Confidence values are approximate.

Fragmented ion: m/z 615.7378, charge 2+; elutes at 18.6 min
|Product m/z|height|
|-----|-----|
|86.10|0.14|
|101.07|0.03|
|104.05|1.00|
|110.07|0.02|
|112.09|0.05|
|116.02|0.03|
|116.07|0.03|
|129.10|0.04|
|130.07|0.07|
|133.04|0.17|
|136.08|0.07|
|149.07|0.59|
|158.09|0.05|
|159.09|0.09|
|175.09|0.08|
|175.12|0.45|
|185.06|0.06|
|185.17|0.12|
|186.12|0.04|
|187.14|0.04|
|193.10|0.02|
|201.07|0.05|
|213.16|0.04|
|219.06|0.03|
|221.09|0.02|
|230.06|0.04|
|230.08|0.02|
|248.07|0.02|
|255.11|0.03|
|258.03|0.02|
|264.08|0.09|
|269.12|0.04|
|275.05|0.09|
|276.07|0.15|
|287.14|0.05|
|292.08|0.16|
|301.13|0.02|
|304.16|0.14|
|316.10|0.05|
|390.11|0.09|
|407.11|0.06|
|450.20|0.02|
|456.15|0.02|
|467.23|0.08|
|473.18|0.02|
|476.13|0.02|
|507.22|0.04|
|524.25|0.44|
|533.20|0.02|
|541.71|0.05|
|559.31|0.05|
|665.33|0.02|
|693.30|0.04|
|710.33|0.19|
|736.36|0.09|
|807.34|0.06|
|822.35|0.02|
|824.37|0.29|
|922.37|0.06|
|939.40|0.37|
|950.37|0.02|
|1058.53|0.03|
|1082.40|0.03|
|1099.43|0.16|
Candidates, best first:
* MC(cam)DNWGYER - very high, 99%
Modifications: carbamidomethylation on C2 | Calculated monoisotopic mass: 1229.4594 Da | Precursor mass error: +1.4 ppm | Cleavages seen: 8 of 8 | Taxon: Nitrospira moscoviensis | Residues whose order the peaks leave open: none
Annotated peaks:
- 175.12: y1
- 304.16: y2
- 467.23: y3
- 524.25: y4
- 710.33: y5
- 824.37: y6
- 939.40: y7
- 1099.43: y8
- 292.08: b2
- 407.11: b3
- 158.09: y1-NH3
- 287.14: y2-NH3
- 450.20: y3-NH3
- 507.22: y4-NH3
- 693.30: y5-NH3
- 807.34: y6-NH3
- 922.37: y7-NH3
- 1082.40: y8-NH3
- 541.71: y8-NH3 2+
- 264.08: a2
- 193.10: internal GY-CO
- 221.09: internal GY
- 230.08: internal DN
- 248.07: internal C(cam)D-CO
- 276.07: internal C(cam)D
- 301.13: internal NW
- 390.11: internal C(cam)DN
- 473.18: internal DNWG
- 104.05: immonium M
- 112.09: immonium R-NH3
- 133.04: immonium C(cam)
- 136.08: immonium Y
- 159.09: immonium W

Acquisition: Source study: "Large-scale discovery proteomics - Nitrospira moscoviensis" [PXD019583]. Sampled organism(s): Nitrospira moscoviensis. Sample conditions: strain: M-1; genome: NZ_CP011801.1; material: cells; medium: NOB mineral salts medium with nitrite; setting: membrane bioreactor, steady state; extract: membrane protein fraction (DDM solubilised). Proteins were digested with trypsin. The data come from Q Exactive.